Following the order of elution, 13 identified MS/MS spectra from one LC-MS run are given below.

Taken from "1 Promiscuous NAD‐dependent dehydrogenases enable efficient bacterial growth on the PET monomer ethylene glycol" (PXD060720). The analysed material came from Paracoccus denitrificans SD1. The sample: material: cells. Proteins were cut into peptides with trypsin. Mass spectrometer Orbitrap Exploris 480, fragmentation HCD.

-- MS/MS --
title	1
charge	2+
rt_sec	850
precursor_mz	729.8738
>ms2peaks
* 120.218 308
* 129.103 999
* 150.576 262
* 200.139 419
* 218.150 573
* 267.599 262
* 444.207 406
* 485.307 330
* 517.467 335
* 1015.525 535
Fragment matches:
129.10: y1-H2O
218.15: y2
200.14: b2
444.21: b4
485.31: y5
Candidates, best first:
* KAEDGTTEAAGPIAK 90%

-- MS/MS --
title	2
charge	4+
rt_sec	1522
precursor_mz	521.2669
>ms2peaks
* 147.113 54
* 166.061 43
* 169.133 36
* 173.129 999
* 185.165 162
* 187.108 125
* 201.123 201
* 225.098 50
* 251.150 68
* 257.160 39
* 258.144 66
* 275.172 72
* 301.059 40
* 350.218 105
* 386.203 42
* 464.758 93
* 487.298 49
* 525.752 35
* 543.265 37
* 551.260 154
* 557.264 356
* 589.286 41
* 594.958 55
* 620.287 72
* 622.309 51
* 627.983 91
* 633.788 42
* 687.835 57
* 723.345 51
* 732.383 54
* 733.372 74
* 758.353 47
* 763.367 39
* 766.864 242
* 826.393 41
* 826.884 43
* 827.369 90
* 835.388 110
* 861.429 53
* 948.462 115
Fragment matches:
173.13: a2
557.26: y15^3+
766.86: y14^2+
201.12: b2
948.46: y8
835.39: y15^2+
350.22: VIH internal
627.98: y17^3+
733.37: y6
275.17: y2
620.29: y5
251.15: IH internal
258.14: y2-NH3
687.84: y12^2+
594.96: y16^3+
147.11: y1
861.43: y7
723.35: y13^2+
225.10: HS internal
758.35: y14-NH3^2+
826.88: y15-NH3^2+
386.20: y3-H2O
826.39: y15-H2O^2+
257.16: y2-H2O
543.27: y9^2+
Candidates, best first:
* SLVIHSASTTHSQLTDEQK 99%

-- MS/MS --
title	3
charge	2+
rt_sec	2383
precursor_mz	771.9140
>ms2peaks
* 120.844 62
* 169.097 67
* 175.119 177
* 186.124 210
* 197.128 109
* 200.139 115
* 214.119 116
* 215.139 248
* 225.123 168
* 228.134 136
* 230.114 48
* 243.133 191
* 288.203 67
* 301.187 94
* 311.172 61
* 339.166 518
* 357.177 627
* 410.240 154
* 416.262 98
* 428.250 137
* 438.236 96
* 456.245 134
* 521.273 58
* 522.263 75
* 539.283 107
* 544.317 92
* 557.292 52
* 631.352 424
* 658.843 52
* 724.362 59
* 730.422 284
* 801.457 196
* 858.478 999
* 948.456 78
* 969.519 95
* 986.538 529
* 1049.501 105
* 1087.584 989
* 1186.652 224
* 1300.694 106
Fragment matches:
858.48: y8
1087.58: y10
357.18: b3
986.54: y9
339.17: b3-H2O
631.35: y5
730.42: y6
215.14: a2
1186.65: y11
186.12: NV-CO internal
801.46: y7
243.13: b2
175.12: y1
225.12: b2-H2O
428.25: a4
228.13: LN internal
456.25: b4
214.12: NV internal
200.14: LN-CO internal
539.28: b5-H2O
1300.69: y12
416.26: y3
438.24: b4-H2O
544.32: y4
288.20: y2
724.36: b7-H2O
557.29: b5
230.11: TQ internal
Candidates, best first:
* ELNVTQGAVSQQIR 99%

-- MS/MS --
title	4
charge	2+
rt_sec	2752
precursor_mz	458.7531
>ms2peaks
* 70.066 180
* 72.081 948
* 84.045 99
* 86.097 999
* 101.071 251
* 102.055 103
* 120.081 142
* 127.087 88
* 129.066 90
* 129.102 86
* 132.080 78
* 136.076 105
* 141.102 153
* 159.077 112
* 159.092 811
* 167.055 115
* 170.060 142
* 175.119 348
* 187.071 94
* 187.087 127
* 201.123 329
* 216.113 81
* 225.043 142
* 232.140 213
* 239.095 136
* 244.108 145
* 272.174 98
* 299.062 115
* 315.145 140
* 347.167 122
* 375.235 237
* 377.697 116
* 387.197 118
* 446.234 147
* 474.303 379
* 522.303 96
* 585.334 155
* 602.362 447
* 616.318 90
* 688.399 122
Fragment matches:
86.10: immonium L/I
72.08: immonium V
159.09: immonium W
602.36: y5
474.30: y4
175.12: y1
201.12: SI internal
101.07: a2
375.24: y3
585.33: y5-NH3
244.11: GW internal
315.15: b3
84.05: immonium Q-NH3
129.07: b2
216.11: GW-CO internal
Candidates, best first:
* AGWQVSIR 99%

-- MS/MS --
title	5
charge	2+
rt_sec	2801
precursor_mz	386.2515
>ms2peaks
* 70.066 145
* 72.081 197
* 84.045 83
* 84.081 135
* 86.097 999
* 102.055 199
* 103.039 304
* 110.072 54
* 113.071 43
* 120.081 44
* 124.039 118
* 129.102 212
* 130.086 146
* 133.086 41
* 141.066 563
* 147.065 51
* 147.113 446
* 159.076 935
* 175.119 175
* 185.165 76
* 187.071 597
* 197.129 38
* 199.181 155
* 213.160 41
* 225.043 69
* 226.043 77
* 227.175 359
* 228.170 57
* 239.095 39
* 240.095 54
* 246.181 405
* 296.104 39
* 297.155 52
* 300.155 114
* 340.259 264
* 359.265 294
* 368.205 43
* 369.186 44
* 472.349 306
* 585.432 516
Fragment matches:
86.10: immonium L/I
159.08: a2
187.07: b2
585.43: y5
147.11: y1
246.18: y2
227.18: LL internal
472.35: y4
359.27: y3
340.26: LLL internal
129.10: y1-H2O
102.06: immonium E
72.08: immonium V
199.18: LL-CO internal
130.09: y1-NH3
84.08: immonium K-NH3
300.16: b3
84.05: immonium E-H2O
185.17: LV-CO internal
228.17: y2-H2O
213.16: LV internal
Candidates, best first:
* GELLLVK 99%

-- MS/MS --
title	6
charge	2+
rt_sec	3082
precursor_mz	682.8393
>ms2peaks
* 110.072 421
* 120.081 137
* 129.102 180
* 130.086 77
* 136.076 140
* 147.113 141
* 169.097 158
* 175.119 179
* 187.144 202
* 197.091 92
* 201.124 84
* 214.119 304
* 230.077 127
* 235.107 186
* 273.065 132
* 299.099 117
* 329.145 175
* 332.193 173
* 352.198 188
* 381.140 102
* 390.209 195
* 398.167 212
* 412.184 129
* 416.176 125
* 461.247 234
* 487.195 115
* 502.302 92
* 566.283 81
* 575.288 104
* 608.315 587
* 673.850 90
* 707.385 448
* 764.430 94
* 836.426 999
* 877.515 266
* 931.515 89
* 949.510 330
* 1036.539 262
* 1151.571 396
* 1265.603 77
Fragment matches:
836.43: y8
608.32: y6
707.39: y7
1151.57: y11
949.51: y9
214.12: b2
1036.54: y10
461.25: y5
398.17: b4-H2O
390.21: y4
175.12: y1
329.15: b3
120.08: immonium F
230.08: ND internal
416.18: b4
197.09: b2-NH3
201.12: SI internal
1265.60: y12
Candidates, best first:
* VNDSIEVFAGASR 90%

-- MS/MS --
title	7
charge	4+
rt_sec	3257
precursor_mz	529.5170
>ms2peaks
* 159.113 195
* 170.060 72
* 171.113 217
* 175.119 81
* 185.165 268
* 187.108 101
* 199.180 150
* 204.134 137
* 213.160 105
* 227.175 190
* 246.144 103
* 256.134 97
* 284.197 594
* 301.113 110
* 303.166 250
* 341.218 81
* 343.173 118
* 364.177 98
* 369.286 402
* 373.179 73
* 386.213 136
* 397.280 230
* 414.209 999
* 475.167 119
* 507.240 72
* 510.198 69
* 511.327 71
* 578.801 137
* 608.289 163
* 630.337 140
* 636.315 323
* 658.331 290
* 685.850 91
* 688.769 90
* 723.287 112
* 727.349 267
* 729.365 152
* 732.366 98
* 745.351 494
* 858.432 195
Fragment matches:
414.21: b4
636.32: y12^2+
658.33: b6
727.35: b7-H2O
858.43: y8
227.18: LL internal
608.29: y6
729.37: y14^2+
199.18: LL-CO internal
630.34: a6
578.80: y11^2+
204.13: y2
386.21: a4
343.17: b3
301.11: DAN internal
187.11: y2-NH3
364.18: b7-H2O^2+
256.13: b5^2+
685.85: b13^2+
341.22: NLL internal
507.24: y5
Candidates, best first:
* RGEAPFSVDANLLHTSSEGK 99%

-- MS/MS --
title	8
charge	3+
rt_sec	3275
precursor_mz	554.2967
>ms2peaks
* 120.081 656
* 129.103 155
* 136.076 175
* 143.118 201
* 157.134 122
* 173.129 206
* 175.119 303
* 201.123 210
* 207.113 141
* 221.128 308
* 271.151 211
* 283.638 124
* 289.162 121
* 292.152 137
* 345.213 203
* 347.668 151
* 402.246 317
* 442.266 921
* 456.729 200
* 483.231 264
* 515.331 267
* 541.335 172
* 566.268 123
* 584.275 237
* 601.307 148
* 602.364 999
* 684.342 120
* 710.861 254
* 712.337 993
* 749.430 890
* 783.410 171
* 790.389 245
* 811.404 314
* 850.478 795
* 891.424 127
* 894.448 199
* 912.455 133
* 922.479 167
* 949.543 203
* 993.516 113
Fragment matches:
602.36: y5
712.34: b6
749.43: y6
850.48: y7
120.08: immonium F
402.25: y3
811.40: b7
175.12: y1
515.33: y4
483.23: b4
584.28: b5
271.15: b2
201.12: VT internal
173.13: VT-CO internal
949.54: y8
456.73: b8^2+
894.45: b8-H2O
783.41: a7
347.67: b6-H2O^2+
912.46: b8
283.64: b5-H2O^2+
566.27: b5-H2O
289.16: y2
684.34: a6
Candidates, best first:
* NRPDTQVTFSLINR 99%

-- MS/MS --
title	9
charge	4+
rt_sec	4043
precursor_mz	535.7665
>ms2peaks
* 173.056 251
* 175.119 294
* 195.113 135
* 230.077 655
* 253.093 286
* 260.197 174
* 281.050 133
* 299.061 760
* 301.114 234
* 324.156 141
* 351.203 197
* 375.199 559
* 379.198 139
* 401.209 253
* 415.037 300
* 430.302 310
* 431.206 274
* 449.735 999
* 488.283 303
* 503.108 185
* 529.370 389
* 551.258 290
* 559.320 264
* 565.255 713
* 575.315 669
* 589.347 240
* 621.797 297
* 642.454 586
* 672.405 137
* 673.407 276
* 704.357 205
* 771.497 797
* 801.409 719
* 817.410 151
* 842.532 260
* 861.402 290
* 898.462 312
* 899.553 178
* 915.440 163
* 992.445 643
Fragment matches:
449.74: y8^2+
801.41: y7
565.26: b9^2+
575.32: y5
992.45: b8
375.20: y3
898.46: y8
488.28: y4
621.80: b10^2+
175.12: y1
861.40: b7
253.09: b2
431.21: b7^2+
401.21: y7^2+
704.36: y6
324.16: PPE internal
195.11: PP internal
Candidates, best first:
* DHMHLNLMHLPPESLAER 99%
Probable second peptide in the scan: DGGAEIVGLLK (2+, m/z 536.31): b2 173.06, b3 230.08, y2 260.20, b4 301.11, y4 430.30, y5 529.37, y6 642.45, y7 771.50, y8 842.53, y9 899.55

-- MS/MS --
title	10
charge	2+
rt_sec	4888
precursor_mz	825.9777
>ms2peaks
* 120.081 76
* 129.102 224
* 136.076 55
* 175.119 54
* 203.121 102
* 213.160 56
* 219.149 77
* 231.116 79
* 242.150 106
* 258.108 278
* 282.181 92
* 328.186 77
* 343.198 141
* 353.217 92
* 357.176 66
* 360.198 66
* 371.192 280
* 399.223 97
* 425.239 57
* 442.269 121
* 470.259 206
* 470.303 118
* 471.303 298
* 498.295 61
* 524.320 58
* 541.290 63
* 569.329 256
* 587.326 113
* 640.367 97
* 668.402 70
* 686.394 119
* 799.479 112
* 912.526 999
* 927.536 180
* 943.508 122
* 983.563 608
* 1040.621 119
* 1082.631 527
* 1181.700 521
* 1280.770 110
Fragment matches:
912.53: y9
983.56: y10
1082.63: y11
1181.70: y12
371.19: b4
258.11: b3
569.33: b6
470.26: b5
343.20: a4
442.27: a5
1280.77: y13
399.22: ADLV internal
328.19: DLV internal
668.40: b7
213.16: LV internal
175.12: y1
Candidates, best first:
* AADLVVVAPATANLLGR 90%

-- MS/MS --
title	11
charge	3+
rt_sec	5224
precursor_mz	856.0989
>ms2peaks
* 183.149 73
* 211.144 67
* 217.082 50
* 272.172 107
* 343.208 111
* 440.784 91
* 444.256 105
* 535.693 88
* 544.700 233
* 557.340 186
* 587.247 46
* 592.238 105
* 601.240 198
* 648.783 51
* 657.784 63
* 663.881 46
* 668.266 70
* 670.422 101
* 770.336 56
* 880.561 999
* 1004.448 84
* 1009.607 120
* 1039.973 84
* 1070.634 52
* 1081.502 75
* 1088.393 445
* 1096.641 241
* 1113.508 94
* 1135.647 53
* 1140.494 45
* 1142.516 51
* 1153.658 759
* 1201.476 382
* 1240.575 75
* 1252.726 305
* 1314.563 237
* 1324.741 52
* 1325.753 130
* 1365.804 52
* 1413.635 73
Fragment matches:
880.56: y8
1153.66: y11
1088.39: b11
1201.48: b12
1252.73: y12
1096.64: y10
1314.56: b13
544.70: b11^2+
601.24: b12^2+
557.34: y5
1009.61: y9
343.21: y3
272.17: y2
444.26: y4
592.24: b12-H2O^2+
670.42: y6
440.78: y8^2+
535.69: b11-H2O^2+
1413.64: b14
183.15: PL-CO internal
668.27: b7
211.14: PL internal
657.78: b13^2+
770.34: b16-H2O^2+
1135.65: y11-H2O
1365.80: y13
648.78: b13-H2O^2+
217.08: DT internal
Candidates, best first:
* GGHATEDTCTDLLVGSEPLILTAPR 90%

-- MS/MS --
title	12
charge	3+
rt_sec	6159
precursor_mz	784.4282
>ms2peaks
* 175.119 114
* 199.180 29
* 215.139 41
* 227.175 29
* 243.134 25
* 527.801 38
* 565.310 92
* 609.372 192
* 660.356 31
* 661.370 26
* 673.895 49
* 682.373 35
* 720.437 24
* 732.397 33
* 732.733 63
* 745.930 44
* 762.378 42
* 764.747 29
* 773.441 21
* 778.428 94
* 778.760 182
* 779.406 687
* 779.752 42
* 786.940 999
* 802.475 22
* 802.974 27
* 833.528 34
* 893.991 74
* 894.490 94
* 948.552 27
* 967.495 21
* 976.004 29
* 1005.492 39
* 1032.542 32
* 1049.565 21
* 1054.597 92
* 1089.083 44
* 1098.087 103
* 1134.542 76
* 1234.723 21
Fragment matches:
786.94: y13^2+
779.41: b7
609.37: y10^2+
778.76: prec-NH3^3+
175.12: y1
1098.09: y19^2+
894.49: y15^2+ isotope
778.43: prec-H2O^3+
565.31: b5
1134.54: b10
893.99: y15^2+
732.73: y19^3+ isotope
673.90: y11^2+
1089.08: b19^2+
762.38: b7-NH3
215.14: TI internal
1005.49: b9
833.53: y7
732.40: y19^3+
1032.54: b18^2+
199.18: II-CO internal
976.00: b17^2+
227.18: II internal
948.55: y8
243.13: EI internal
720.44: y6
967.50: b17-NH3^2+
1049.57: y18^2+
Candidates, best first:
* RPPVDVDPEEIRDLAFTIIR 99%

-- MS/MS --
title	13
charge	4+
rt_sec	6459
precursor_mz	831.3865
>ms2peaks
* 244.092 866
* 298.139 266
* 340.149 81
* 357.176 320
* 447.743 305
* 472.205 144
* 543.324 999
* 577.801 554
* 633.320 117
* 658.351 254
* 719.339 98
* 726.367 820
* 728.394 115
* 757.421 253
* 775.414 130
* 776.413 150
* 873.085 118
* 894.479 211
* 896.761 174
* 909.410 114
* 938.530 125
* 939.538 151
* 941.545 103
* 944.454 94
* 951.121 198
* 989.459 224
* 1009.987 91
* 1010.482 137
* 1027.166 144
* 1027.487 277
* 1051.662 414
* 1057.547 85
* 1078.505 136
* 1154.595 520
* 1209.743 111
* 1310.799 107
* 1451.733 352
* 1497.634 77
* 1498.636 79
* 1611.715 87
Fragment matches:
543.32: y5
244.09: b2
726.37: y13^2+
577.80: y10^2+
1154.60: y10
1451.73: y13
357.18: b3
447.74: y8^2+
298.14: PAE internal
658.35: y6
757.42: y7
989.46: y26^3+
894.48: y8
951.12: y25^3+
896.76: y24^3+
472.21: b4
1078.51: y19^2+
873.09: y23^3+
633.32: y11-H2O^2+
719.34: y19^3+
944.45: y17^2+
1057.55: y9
340.15: b3-NH3
Candidates, best first:
* NELDYASNFLHMCFSVPAEPYHVDPALSR 90%